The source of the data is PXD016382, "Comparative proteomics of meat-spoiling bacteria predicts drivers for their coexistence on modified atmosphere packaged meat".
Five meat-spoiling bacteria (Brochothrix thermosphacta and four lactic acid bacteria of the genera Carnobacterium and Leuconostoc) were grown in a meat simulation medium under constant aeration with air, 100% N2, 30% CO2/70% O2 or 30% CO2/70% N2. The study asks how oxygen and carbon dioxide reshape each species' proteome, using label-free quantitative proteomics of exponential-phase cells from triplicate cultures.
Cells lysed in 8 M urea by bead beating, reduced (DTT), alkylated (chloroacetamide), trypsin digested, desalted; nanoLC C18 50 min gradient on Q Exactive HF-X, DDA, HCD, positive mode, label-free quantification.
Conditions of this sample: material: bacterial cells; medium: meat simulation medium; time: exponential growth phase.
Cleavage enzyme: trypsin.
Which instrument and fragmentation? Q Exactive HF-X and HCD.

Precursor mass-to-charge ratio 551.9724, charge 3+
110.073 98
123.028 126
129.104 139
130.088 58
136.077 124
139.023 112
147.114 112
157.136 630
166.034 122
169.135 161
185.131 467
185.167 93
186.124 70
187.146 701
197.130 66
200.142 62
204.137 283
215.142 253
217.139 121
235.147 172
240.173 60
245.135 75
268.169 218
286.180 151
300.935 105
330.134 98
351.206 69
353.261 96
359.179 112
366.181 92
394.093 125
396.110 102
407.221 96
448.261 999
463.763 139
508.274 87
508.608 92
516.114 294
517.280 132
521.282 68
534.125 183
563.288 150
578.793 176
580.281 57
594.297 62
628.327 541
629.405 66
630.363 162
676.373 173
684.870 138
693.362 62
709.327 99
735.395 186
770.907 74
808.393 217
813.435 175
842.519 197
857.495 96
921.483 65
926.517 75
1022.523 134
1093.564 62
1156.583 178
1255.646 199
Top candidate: LATIVDDLHLDPFGK (prob. 99%)
Chemical formula: C76H120N18O23; Monoisotopic mass: 1652.8774 Da; Precursor error: +10.9 ppm; Backbone bonds with an ion: 14 of 14; Measured neutral mass: 1652.895 Da; Residues whose order the peaks leave open: none
Fragment assignments:
| m/z | ion |
|---|---|
| 147.114 | y1 |
| 204.137 | y2 |
| 351.206 | y3 |
| 448.261 | y4 |
| 563.288 | y5 |
| 676.373 | y6 |
| 813.435 | y7 |
| 407.221 | y7^2 |
| 926.517 | y8 |
| 463.763 | y8^2 |
| 521.282 | y9^2 |
| 1156.583 | y10 |
| 578.793 | y10^2 |
| 1255.646 | y11 |
| 628.327 | y11^2 |
| 684.870 | y12^2 |
| 735.395 | y13^2 |
| 770.907 | y14^2 |
| 185.131 | b2 |
| 286.180 | b3 |
| 129.104 | y1-H2O |
| 130.088 | y1-NH3 |
| 186.124 | y2-H2O |
| 268.169 | b3-H2O |
| 157.136 | a2 |
| 187.146 | int(TI-CO) |
| 197.130 | int(TI-H2O) |
| 215.142 | int(TI) |
| 330.134 | int(VDD) |
| 366.181 | int(DLH) |
| 110.073 | immonium H |